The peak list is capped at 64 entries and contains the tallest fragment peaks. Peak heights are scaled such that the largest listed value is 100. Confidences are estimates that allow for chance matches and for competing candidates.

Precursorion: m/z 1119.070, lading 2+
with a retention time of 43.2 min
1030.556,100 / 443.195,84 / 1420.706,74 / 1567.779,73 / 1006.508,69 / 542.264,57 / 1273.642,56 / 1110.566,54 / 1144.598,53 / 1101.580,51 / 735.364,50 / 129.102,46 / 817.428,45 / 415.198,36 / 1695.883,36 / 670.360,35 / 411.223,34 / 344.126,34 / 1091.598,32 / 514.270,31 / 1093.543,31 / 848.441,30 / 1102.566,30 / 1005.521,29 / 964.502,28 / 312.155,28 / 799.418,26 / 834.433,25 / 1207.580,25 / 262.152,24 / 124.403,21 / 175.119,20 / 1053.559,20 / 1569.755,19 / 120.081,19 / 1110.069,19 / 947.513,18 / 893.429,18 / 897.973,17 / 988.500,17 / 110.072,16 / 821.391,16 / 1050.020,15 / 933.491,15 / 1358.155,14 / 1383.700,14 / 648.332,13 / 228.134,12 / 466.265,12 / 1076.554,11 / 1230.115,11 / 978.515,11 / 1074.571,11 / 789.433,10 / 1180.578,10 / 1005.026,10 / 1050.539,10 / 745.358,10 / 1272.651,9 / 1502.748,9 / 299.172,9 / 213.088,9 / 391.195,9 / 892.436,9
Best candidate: MPDVVKFFENPVVSSAVESR
Est. probability: 0.99
Next best: none
Modified residues: none
Molecular formula: C100H157N25O31S
Monoisotopic mass: 2236.1198 Da
Intensity explained: 69%
Protein's organism: Akkermansia muciniphila
Stretches of unproven order: S15-V17
Annotation:
1030.556 → y10
443.195 → b4
1420.706 → y13
1567.779 → y14
542.264 → b5
1273.642 → y12
1110.566 → p-NH3++
1144.598 → y11
735.364 → y7
817.428 → b7
1695.883 → y15
670.360 → b6
411.223 → internal PDVV
344.126 → b3
514.270 → a5
1093.543 → b9
848.441 → y15++
964.502 → b8
312.155 → internal PDV
799.418 → b7-H2O
834.433 → y8
1207.580 → b10
262.152 → y2
175.119 → y1
1053.559 → y19++
120.081 → immonium F
1110.069 → p-H2O++
947.513 → y17++
897.973 → y16++
988.500 → b18++
933.491 → y9
648.332 → y6
789.433 → a7
1005.026 → y18++
213.088 → internal PD
391.195 → y3

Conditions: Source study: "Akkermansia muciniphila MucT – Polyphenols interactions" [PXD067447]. Origin (species): Akkermansia muciniphila ATCC BAA-835. Digestion enzyme: trypsin. Fragmentation: HCD; instrument: Orbitrap Exploris 480.